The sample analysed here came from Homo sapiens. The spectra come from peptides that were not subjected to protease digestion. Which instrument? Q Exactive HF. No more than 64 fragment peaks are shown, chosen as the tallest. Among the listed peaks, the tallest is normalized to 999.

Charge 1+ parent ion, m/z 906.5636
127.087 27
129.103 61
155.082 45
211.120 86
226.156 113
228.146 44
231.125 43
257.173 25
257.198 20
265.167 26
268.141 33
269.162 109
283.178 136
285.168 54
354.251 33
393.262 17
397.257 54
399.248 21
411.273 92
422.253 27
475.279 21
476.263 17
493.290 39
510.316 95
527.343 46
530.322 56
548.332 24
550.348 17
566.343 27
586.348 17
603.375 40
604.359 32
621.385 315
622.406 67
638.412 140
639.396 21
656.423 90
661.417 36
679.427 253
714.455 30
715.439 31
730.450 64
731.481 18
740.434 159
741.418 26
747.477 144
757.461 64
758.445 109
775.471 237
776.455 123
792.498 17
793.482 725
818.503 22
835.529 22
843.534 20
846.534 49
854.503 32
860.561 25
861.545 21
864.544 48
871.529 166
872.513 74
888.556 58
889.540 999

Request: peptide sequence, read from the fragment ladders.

Neutral mass 905.556 Da (precursor m/z 906.5636, 1+).

The y-ion series, read from the C-terminus, with a start of 19.018 (water plus a proton):
y2 269.162: +250.144 = perhaps H + L/I (order unknown)
y3 397.257: +128.095 = K
y5 622.406: +225.149 = perhaps K + P (order unknown)
y6 679.427: +57.021 = G
y7 835.529: +156.102 = R
What is left from the last y ion to MH+: 71.03 = A

b ladder from the N-terminus, baseline proton = 1.007:
b2 228.146: +227.139 = perhaps A + R, or L/I + N, or Q + V (order unknown)
b3 285.168: +57.022 = G
b5 510.316: +225.148 = perhaps K + P (order unknown)
b6 638.412: +128.096 = K
b7 775.471: +137.059 = H
Whole peptide (MH+, less water) minus the last b ion: 113.08 = L/I

What the steps support is ARG(225.148 Da)KHL; they leave the rest open. I and L are not distinguished.

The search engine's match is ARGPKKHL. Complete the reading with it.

- PK: calculated 225.148, observed 225.148
Whole peptide: calculated 905.556 Da, measured 905.556.

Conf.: 99%
Interpreted peaks: 127.087 [internal GP-CO] | 155.082 [internal GP] | 226.156 [internal PK] | 228.146 [b2] | 257.173 [a3] | 257.198 [internal KK] | 269.162 [y2] | 283.178 [internal GPK] | 285.168 [b3] | 354.251 [internal PKK] | 397.257 [y3] | 411.273 [internal GPKK] | 493.290 [b5-NH3] | 510.316 [b5] | 621.385 [b6-NH3] | 622.406 [y5] | 638.412 [b6] | 679.427 [y6] | 747.477 [a7] | 757.461 [b7-H2O] | 758.445 [b7-NH3] | 775.471 [b7] | 818.503 [y7-NH3] | 835.529 [y7] | 888.556 [prec-H2O] | 889.540 [prec-NH3]